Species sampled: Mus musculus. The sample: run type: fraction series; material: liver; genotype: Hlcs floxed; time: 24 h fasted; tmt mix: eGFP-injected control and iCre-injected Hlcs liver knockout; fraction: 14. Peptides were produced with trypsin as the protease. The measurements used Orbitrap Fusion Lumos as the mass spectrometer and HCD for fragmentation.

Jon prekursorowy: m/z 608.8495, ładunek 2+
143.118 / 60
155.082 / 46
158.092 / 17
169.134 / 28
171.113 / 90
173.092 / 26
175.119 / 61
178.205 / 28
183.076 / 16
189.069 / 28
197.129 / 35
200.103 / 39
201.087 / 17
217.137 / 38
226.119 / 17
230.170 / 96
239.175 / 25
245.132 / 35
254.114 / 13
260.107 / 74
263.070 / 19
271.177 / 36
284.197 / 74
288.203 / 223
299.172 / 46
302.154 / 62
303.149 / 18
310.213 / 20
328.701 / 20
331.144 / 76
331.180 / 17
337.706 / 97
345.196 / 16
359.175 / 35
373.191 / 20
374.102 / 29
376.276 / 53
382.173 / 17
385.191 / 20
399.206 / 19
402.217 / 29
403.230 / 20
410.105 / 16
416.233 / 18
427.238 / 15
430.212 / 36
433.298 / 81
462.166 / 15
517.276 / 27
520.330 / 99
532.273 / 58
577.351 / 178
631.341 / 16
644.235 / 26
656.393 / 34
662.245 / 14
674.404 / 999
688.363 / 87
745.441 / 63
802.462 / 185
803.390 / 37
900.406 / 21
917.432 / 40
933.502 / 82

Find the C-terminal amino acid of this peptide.
Lysine, symbol K.

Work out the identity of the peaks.
a2 143.118
int(PG) 155.082
b2 171.113
int(MG) 189.069
int(IM-CO) 217.137
int(GAP) 226.119
tag ion 230.170
int(IM) 245.132
int(MGA) 260.107
b3 284.197
int(IMG) 302.154
y5-H2O^2+ 328.701
y5^2+ 337.706
int(IMGA) 373.191
y1 376.276
y2 433.298
y3 520.330
y4 577.351
y5-H2O 656.393
y5 674.404
y6 745.441
y7 802.462
y8 933.502

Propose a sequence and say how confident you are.
* AVIMGAPGSGK[TMT6plex], very strong

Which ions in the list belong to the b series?
b2 and b3.

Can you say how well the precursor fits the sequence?
theoretical_mz=608.8497; error=-0.3 ppm.

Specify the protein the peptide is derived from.
GTP:AMP phosphotransferase AK3, mitochondrial (Ak3, Q9WTP7), residues 10 to 20.

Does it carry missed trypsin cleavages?
No missed cleavages.